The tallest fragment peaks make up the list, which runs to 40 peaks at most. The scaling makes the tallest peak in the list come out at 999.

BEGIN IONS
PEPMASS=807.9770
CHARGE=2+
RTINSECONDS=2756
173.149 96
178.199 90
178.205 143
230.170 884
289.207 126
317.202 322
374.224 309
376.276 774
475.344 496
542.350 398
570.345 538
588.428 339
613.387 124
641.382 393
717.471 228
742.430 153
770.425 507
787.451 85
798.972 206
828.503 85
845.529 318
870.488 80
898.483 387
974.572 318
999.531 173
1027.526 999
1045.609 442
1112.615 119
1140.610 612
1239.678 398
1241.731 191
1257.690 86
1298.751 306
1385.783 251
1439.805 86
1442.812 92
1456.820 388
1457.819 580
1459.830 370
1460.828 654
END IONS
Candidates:
1. [+229.1629]-SGPVAEQEIVK[+229.1629] | very strong
PTMs: a TMT 6/10/11-plex tag on the N-terminus and a TMT 6/10/11-plex tag on K11 | Formula: C66[13C]8H125N15[15N]2O22 | Calculated monoisotopic mass: 1613.9394 Da | Precursor mass error: +0.0 ppm | Cleavages seen: 9 of 10 | Organism: Mus musculus
Labelled peaks: cleaved tag (230.17), a1 (289.21), b1 (317.20), b2 (374.22), y1 (376.28), y2 (475.34), a4 (542.35), b4 (570.35), y3 (588.43), a5 (613.39), b5 (641.38), y4 (717.47), a6 (742.43), b6 (770.43), p-H2O++ (798.97), y5-NH3 (828.50), y5 (845.53), a7 (870.49), b7 (898.48), y6 (974.57), a8 (999.53), b8 (1027.53), y7 (1045.61), a9 (1112.62), b9 (1140.61), b10 (1239.68), y9 (1241.73), y10 (1298.75)

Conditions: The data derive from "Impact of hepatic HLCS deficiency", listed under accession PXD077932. The biological source of the sample is Mus musculus. Digest: trypsin. Spectra from Orbitrap Fusion Lumos, fragmentation method HCD.